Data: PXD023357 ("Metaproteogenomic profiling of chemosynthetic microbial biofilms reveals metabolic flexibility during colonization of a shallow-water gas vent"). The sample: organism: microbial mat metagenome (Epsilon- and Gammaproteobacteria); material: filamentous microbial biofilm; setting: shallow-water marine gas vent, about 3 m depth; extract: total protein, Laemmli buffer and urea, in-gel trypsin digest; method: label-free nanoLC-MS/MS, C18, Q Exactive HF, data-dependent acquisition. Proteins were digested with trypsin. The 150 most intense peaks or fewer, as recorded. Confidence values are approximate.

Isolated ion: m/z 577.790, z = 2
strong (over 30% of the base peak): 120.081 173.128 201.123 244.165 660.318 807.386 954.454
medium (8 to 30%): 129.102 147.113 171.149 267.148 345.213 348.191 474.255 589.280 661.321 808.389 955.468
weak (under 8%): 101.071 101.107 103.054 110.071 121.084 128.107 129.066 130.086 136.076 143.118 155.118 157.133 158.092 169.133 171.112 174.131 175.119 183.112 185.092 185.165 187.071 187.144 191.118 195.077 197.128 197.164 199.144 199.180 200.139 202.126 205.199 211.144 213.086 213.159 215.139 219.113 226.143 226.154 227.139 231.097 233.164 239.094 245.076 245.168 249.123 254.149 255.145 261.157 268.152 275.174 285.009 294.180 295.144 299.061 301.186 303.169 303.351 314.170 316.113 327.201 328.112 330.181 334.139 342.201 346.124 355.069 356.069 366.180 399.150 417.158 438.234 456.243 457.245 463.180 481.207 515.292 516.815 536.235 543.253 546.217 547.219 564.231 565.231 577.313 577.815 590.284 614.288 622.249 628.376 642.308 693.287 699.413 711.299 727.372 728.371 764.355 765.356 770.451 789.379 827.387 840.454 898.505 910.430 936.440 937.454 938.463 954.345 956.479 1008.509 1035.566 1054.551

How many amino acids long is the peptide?
The peptide is 10 residues long.

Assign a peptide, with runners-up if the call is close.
{"SLFFADETPK": "99%"}

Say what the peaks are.
147.113 is y1 | 244.165 is y2 | 345.213 is y3 | 474.255 is y4 | 589.280 is y5 | 295.144 is y5 2+ | 660.318 is y6 | 807.386 is y7 | 954.454 is y8 | 201.123 is b2 | 348.191 is b3 | 129.102 is y1-H2O | 130.086 is y1-NH3 | 226.154 is y2-H2O | 227.139 is y2-NH3 | 327.201 is y3-H2O | 456.243 is y4-H2O | 642.308 is y6-H2O | 789.379 is y7-H2O | 936.440 is y8-H2O | 183.112 is b2-H2O | 330.181 is b3-H2O | 173.128 is a2 | 187.071 is int AD | 191.118 is int FA-CO | 213.086 is int ET-H2O | 219.113 is int FA | 231.097 is int ET | 233.164 is int LF-CO | 245.076 is int DE | 261.157 is int LF | 316.113 is int ADE | 328.112 is int DET-H2O | 334.139 is int FAD | 346.124 is int DET | 366.180 is int FFA | 417.158 is int ADET | 463.180 is int FADE | 481.207 is int FFAD | 101.107 is imm K | 120.081 is imm F | 121.084 is imm F iso1 | 174.131 is a2 iso1 | 202.126 is b2 iso1 | 245.168 is y2 iso1 | 457.245 is y4-H2O iso1 | 590.284 is y5 iso1 | 661.321 is y6 iso1 | 808.389 is y7 iso1